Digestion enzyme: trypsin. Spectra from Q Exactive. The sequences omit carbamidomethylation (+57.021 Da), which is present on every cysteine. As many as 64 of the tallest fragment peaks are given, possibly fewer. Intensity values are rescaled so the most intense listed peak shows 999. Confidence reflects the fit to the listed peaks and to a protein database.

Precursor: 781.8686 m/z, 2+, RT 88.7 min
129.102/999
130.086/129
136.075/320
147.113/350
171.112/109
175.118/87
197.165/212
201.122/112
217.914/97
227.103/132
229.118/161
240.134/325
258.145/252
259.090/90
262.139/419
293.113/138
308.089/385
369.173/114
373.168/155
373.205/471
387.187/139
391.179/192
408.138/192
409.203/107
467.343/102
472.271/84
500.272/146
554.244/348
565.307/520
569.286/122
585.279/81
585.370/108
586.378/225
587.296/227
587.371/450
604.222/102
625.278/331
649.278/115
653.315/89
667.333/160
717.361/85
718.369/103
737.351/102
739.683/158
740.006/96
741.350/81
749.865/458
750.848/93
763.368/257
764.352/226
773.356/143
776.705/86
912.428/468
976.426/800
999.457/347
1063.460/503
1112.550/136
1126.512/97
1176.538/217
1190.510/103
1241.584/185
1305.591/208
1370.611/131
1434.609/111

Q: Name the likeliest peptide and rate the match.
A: KEELSPTEM(ox)EPEK
Reliability: 0.99

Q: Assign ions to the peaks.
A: 129.102 -> y1-H2O, 130.086 -> y1-NH3, 147.113 -> y1, 240.134 -> b2-H2O, 258.145 -> b2, 369.173 -> b3-H2O, 373.205 -> y3, 387.187 -> b3, 500.272 -> b4, 569.286 -> b5-H2O, 587.296 -> b5, 604.222 -> int. PTEM(ox)E, 649.278 -> y5, 667.333 -> b6-NH3, 749.865 -> precursor-CH4SO²⁺, 773.356 -> precursor-NH3²⁺, 912.428 -> y8-CH4SO, 976.426 -> y8, 999.457 -> y9-CH4SO, 1063.460 -> y9, 1112.550 -> y10-CH4SO, 1176.538 -> y10, 1190.510 -> b10, 1241.584 -> y11-CH4SO, 1305.591 -> y11, 1434.609 -> y12